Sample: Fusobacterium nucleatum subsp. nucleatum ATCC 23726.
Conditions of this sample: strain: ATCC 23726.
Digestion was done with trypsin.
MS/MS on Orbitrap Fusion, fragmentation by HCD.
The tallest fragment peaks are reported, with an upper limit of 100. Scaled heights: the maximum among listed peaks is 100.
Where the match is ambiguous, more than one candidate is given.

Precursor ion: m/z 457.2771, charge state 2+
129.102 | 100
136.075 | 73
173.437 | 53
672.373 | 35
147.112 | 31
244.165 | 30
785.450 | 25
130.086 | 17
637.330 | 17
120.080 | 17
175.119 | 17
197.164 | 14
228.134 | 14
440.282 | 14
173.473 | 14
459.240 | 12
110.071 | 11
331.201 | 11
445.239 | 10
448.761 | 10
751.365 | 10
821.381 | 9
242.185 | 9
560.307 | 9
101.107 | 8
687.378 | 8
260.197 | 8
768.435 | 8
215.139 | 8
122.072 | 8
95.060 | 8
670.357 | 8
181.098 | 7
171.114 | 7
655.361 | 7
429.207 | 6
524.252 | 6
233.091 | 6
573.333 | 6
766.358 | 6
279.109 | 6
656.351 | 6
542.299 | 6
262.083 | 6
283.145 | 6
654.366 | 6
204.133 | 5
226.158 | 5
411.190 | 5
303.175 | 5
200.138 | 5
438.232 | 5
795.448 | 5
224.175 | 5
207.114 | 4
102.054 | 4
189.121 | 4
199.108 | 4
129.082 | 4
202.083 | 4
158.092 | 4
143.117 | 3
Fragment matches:
y1-H2O	129.102
y1	147.112
y2	244.165
y7	785.450
y1-NH3	130.086
y3	331.201
y4	445.239
p-NH3^2+	448.761
b2	242.185
a1	101.107
int(NINS)	429.207
b2-H2O	224.175
Sequences that fit:
- KLNINSPK - high, 99%
PTMs: none
Theoretical neutral mass: 912.5393 Da
Matched intensity: 33%
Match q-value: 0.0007
Protein's organism: Fusobacterium nucleatum
Measured neutral mass: 912.540 Da